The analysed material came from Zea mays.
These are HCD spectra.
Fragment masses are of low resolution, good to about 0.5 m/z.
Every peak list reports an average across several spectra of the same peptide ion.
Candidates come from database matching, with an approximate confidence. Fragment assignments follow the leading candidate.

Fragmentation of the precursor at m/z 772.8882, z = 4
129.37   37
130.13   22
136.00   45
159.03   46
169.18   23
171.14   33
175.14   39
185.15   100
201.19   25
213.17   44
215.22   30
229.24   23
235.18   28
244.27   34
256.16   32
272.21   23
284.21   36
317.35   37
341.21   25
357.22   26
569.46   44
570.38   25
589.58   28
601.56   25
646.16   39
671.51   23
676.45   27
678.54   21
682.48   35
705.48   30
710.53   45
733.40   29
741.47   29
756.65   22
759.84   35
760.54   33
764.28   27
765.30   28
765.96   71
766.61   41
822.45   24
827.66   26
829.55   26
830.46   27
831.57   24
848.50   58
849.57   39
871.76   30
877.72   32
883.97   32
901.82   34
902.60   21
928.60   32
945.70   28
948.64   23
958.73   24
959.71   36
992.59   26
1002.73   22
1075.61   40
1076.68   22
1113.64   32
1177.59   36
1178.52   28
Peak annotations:
185.15	a2
159.03	immonium W
710.53	y12^2+
136.00	immonium Y
213.17	b2
569.46	y5
646.16	y11^2+
175.14	y1
317.35	y3
1177.59	y10
682.48	y6
901.82	y15^2+
883.97	y23^3+
589.58	y10^2+
1178.52	y10 M+1
945.70	b10
992.59	y8
829.55	y7
341.21	b4
601.56	y15^3+
229.24	y2-NH3
Likeliest peptide: VLGAVPHDVGLNDPWVELNAYM[+15.9949]LHDAAR (prob. 0.99)
Matched intensity: 38% | Backbone bonds with an ion: 14 of 27